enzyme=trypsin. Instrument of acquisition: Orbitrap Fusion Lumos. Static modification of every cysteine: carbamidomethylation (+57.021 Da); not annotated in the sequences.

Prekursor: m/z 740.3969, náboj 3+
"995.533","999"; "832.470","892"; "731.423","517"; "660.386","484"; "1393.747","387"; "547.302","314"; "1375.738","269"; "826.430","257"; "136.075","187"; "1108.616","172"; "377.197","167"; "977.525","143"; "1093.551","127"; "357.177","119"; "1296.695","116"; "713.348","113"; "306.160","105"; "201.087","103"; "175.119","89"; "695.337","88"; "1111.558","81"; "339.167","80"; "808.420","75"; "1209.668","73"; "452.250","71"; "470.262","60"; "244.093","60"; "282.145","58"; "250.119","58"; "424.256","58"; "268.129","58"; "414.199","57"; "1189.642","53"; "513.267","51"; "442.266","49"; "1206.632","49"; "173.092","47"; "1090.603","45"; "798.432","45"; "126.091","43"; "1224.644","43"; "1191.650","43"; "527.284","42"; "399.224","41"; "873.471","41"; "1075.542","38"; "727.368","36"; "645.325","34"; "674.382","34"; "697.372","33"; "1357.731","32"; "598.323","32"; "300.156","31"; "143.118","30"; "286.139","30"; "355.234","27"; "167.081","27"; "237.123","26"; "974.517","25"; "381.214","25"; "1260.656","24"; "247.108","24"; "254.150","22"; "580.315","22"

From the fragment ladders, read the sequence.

Since the precursor at m/z 740.3969 has charge 3+, its neutral mass is 2218.169 Da.

y ions, from the C-terminus, starting at water plus a proton (19.018):
y1 175.119: +156.101 = R
y2 306.160: +131.041 = M
y3 377.197: +71.037 = A
y ion 547.302: +170.105 = possibly A + V, or G + L/I (order not shown)
y ion 660.386: +113.084 = L/I
y ion 731.423: +71.037 = A
y ion 832.470: +101.047 = T
y ion 995.533: +163.063 = Y
y ion 1108.616: +113.083 = L/I
y ion 1209.668: +101.052 = T
y ion 1296.695: +87.027 = S
y ion 1393.747: +97.052 = P
Spacing between the final y ion and MH+: 825.43 = a gap (residues unknown)

b ions, from the N-terminus, starting at a proton (1.007):
b2 201.087: +200.080 = possibly A + E (order not shown)
b3 300.156: +99.069 = V
b4 357.177: +57.021 = G
b5 470.262: +113.085 = L/I
b6 598.323: +128.061 = Q
b7 713.348: +115.025 = D
b8 826.430: +113.082 = L/I
b ion 1111.558: +285.128 = possibly E + R, or V + W (order not shown)
b ion 1224.644: +113.086 = L/I

Together the steps give <200.080>VGLQDLPSTLYTAL<170.105>AMR, with each open stretch written as its mass. Read L as L or I.

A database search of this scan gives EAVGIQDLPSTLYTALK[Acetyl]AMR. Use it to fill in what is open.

Gap 200.080 -> EA (200.080)
Gap 170.105 -> K[Acetyl] (170.106)
Peptide mass: 2218.167 Da (calculated).

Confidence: 90%
Fragment assignments: 175.119 -> y1, 306.160 -> y2, 377.197 -> y3, 547.302 -> y4, 660.386 -> y5, 731.423 -> y6, 832.470 -> y7, 995.533 -> y8, 1108.616 -> y9, 1209.668 -> y10, 1296.695 -> y11, 1393.747 -> y12, 697.372 -> y12++, 201.087 -> b2, 300.156 -> b3, 357.177 -> b4, 470.262 -> b5, 598.323 -> b6, 713.348 -> b7, 826.430 -> b8, 1111.558 -> b11, 1224.644 -> b12, 977.525 -> y8-H2O, 1090.603 -> y9-H2O, 1191.650 -> y10-H2O, 1375.738 -> y12-H2O, 282.145 -> b3-H2O, 339.167 -> b4-H2O, 452.250 -> b5-H2O, 695.337 -> b7-H2O, 808.420 -> b8-H2O, 1093.551 -> b11-H2O, 1206.632 -> b12-H2O, 173.092 -> a2, 442.266 -> a5, 798.432 -> a8, 244.093 -> int(QD), 268.129 -> int(PST-H2O), 286.139 -> int(PST), 355.234 -> int(ALK[Acetyl]), 399.224 -> int(LPST), 414.199 -> int(GIQD), 126.091 -> imm K(ac)-NH3, 136.075 -> imm Y, 143.118 -> imm K(ac)